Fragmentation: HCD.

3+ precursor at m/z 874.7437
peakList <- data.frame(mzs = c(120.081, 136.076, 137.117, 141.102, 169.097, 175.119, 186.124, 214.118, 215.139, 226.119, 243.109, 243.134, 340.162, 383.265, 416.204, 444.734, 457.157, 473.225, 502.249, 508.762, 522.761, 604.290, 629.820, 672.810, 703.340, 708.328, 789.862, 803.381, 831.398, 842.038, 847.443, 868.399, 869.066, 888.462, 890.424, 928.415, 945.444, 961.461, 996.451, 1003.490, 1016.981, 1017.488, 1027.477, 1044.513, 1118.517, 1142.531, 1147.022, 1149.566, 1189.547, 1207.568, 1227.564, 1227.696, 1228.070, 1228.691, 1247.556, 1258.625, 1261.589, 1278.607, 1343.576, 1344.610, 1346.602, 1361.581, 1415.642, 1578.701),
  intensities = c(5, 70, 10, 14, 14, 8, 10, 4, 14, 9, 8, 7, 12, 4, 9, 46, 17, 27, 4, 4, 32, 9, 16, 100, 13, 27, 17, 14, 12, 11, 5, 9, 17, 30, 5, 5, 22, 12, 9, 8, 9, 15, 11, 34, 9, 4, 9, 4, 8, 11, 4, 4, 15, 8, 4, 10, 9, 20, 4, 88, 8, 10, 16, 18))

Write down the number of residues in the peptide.
It has 23 residues.

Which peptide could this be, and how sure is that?
- PAGNSYLQNVYAPEDDPEMKVER | 99%

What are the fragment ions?
136.08 (Imm-Y), 141.10 (a2), 169.10 (b2), 175.12 (y1), 186.12 (internal NV-CO), 214.12 (internal NV), 226.12 (b3), 243.11 (internal QN), 340.16 (b4), 444.73 (y7++), 457.16 (internal PEDD), 502.25 (y8++), 672.81 (y11++), 703.34 (b7), 708.33 (y12++), 789.86 (y13++), 831.40 (b8), 869.07 (parent-NH3+++), 888.46 (y7), 928.42 (b9-NH3), 945.44 (b9), 1003.49 (y8), 1016.98 (y17++), 1017.49 (y17++ M+1), 1027.48 (b10-NH3), 1044.51 (b10), 1118.52 (y9), 1207.57 (b11), 1227.56 (y21++), 1247.56 (y10), 1261.59 (b12-NH3), 1278.61 (b12), 1344.61 (y11), 1415.64 (y12), 1578.70 (y13)

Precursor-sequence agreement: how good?
The expected m/z is 874.7429, making the error +0.9 ppm.